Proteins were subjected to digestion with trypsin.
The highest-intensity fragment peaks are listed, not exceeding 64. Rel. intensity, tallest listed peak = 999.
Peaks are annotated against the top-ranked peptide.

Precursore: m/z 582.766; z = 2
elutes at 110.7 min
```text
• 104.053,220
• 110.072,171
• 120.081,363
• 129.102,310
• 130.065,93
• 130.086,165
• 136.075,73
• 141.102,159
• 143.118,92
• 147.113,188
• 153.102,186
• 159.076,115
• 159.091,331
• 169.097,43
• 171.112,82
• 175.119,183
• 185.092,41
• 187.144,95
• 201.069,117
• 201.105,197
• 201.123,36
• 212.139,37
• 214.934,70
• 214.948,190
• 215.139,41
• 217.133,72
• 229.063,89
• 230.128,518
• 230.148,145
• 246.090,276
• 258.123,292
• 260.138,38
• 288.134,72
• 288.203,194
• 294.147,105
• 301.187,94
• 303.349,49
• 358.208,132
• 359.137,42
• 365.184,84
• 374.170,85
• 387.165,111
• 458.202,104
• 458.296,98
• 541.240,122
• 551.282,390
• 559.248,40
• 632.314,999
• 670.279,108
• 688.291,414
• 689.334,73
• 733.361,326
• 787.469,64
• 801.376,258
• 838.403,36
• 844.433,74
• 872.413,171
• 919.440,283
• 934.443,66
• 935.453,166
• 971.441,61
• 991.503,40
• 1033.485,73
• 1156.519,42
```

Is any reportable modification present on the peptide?
No modifications to list.

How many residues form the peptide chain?
Residues: 9.

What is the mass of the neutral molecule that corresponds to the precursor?
The value is 1163.517 Da, the product of (m/z − 1.00728) and 2.

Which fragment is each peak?
104.053 = imm(M), 159.091 = imm(W), 175.119 = y_1, 229.063 = b_2-NH3, 246.090 = b_2, 458.202 = int(PSSW), 632.314 = y_5, 733.361 = y_6, 919.440 = y_7, 1033.485 = y_8

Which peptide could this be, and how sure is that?
#1 MNWTPSSWR (0.99)

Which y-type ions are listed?
y1, y5, y6, y7 and y8.

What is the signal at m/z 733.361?
Identity of m/z 733.361: y_6 - the last 6 residues (TPSSWR), charge 1+.

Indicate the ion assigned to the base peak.
m/z 632.314, ion y_5, the last 5 residues (PSSWR), charge 1+.

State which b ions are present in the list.
b2.